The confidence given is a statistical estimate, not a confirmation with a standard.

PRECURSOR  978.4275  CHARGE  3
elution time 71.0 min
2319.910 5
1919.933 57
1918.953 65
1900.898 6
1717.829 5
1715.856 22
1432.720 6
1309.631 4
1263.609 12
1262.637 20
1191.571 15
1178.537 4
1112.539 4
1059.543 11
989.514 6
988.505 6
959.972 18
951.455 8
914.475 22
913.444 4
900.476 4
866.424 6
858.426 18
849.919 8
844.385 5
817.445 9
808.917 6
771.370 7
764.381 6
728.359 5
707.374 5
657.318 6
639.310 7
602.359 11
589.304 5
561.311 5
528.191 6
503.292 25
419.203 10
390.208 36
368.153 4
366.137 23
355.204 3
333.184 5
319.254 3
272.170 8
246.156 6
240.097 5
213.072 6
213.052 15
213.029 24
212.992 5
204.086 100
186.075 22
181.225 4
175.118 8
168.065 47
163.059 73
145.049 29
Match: TSGGPSGIAGNNTVIGSAR, glycosylated (about 1216 Da of glycan, composition uncertain), taking the precursor as the M+1 isotope peak, very likely
Annotation: HexNAc-2H2O 168.065 | y1 175.118 | HexNAc-H2O 186.075 | HexNAc 204.086 | y2 246.156 | y3 333.184 | HexHexNAc 366.137 | y4 390.208 | y5 503.292 | Hex2HexNAc 528.191 | y6 602.359 | b8-H2O 639.310 | b8 657.318 | y15++ 707.374 | b9 728.359 | y8 817.445 | Y0++ 858.426 | y9-NH3 914.475 | Y1++ 959.972 | y10 988.505 | y10 isotope 989.514 | y11 1059.543 | b15-NH3 1309.631 | Y0 1715.856 | Y1 1918.953

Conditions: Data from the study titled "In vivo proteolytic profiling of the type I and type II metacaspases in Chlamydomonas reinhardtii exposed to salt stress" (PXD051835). Sample organism: Chlamydomonas reinhardtii. Conditions of this sample: material: cells; extract: N-terminal peptides enriched by strong cation exchange; mix: wild type (light label) and metacaspase mutant (heavy label). Cleavage enzyme: trypsin. The measurements used Q Exactive HF as the mass spectrometer and HCD for fragmentation.